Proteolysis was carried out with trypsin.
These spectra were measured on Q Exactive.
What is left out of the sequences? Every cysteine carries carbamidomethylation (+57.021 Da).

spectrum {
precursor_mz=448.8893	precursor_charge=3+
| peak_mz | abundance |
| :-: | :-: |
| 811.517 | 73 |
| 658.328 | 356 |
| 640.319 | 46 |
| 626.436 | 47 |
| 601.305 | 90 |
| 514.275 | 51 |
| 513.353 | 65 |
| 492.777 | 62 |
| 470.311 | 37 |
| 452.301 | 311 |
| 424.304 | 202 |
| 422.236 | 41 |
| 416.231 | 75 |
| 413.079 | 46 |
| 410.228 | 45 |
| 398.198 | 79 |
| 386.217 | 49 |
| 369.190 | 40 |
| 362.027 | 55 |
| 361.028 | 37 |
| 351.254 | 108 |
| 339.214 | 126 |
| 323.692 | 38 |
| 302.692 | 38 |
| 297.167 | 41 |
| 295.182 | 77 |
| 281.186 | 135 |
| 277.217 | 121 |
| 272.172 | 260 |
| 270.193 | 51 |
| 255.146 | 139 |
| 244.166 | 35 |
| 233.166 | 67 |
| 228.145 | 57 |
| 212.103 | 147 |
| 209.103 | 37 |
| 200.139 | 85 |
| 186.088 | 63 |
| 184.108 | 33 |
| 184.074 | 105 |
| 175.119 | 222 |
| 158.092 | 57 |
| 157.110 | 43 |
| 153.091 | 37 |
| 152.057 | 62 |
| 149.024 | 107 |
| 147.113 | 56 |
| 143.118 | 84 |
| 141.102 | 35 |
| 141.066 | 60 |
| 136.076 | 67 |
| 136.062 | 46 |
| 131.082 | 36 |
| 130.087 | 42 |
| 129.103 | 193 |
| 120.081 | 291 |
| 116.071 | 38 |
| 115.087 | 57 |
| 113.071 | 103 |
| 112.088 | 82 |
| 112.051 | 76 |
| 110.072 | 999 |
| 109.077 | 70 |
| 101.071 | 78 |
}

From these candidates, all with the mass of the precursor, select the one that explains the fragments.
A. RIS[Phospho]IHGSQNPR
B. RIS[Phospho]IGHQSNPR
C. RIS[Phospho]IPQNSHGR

Answer: A
Count the b and y ions that match: 8 for A, 6 for B and 3 for C.

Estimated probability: 99%
Peak annotations: 175.119 y1+ | 272.172 y2+ | 386.217 y3+ | 514.275 y4+ | 601.305 y5+ | 658.328 y6+ | 398.198 y7++ | 270.193 b2+ | 157.110 y1-H2O+ | 158.092 y1-NH3+ | 255.146 y2-NH3+ | 369.190 y3-NH3+ | 640.319 y6-H2O+ | 339.214 b3-H3PO4+ | 452.301 b4-H3PO4+ | 295.182 b5-H3PO4++ | 323.692 b6-H3PO4++ | 416.231 parent-H3PO4+++ | 184.108 internal NP-CO | 212.103 internal NP | 101.071 Imm-Q | 110.072 Imm-H | 112.088 Imm-R-NH3